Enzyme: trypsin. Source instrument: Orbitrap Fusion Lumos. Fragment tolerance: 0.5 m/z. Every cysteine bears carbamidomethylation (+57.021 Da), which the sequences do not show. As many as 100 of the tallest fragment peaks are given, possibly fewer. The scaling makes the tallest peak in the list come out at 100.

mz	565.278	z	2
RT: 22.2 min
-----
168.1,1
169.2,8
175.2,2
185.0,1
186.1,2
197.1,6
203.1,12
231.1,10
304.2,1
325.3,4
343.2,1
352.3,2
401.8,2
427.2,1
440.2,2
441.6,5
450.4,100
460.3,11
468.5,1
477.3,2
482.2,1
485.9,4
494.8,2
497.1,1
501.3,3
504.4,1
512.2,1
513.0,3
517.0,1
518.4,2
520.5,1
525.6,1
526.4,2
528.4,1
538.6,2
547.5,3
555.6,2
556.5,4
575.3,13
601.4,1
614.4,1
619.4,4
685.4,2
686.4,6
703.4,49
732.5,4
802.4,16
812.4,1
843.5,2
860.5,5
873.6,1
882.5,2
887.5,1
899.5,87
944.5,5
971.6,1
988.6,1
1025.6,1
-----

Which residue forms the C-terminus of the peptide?
Arginine, symbol R.

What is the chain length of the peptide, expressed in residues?
A total of 10 residues.

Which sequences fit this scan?
TEPVQDGVER [99%]

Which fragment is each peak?
450.4: y8²⁺
899.5: y8
703.4: y6
802.4: y7
575.3: y5
203.1: a2
460.3: y4
231.1: b2
686.4: y6-NH3
556.5: precursor-H2O²⁺

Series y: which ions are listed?
y4, y5, y6, y7 and y8.